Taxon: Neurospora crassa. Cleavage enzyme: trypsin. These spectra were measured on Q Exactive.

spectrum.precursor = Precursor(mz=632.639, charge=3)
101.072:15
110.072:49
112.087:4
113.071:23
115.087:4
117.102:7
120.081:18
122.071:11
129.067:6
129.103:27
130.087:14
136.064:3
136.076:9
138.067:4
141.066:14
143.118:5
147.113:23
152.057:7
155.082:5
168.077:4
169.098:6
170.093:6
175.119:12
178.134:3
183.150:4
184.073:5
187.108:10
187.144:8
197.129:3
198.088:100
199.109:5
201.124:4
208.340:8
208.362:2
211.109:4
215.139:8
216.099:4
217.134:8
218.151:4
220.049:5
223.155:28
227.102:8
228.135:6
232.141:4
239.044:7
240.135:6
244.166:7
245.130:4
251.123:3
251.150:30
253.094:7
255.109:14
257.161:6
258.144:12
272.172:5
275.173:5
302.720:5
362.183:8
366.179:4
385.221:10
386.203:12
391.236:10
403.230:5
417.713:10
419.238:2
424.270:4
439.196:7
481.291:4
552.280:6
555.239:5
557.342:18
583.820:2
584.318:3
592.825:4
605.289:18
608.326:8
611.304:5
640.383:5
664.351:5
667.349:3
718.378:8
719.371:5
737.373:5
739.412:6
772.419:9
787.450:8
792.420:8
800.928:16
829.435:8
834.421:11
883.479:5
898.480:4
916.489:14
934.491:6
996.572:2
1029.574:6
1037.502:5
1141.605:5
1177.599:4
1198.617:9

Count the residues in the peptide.
Length: 17 residues.

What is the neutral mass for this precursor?
First m/z − 1.00728, then × 3: 1894.895 Da.

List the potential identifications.
S[Phospho]AGGPLRPFSQLSDQQK (99%)

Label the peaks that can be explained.
101.072	imm. Q
112.087	imm. R-NH3
120.081	imm. F
129.103	y(1)-H2O
130.087	y(1)-NH3
141.066	b(2)-H3PO4
147.113	y(1)
198.088	b(3)-H3PO4
239.044	b(2)
251.123	y(4)-NH3 2+
255.109	b(4)-H3PO4
257.161	y(2)-H2O
258.144	y(2)-NH3
275.173	y(2)
385.221	y(3)-H2O
386.203	y(3)-NH3
403.230	y(3)
424.270	internal-GPLR
605.289	y(5)
667.349	y(11) 2+
718.378	y(6)
772.419	y(13) 2+
792.420	y(14)-NH3 2+
800.928	y(14) 2+
829.435	y(15) 2+
1177.599	y(10)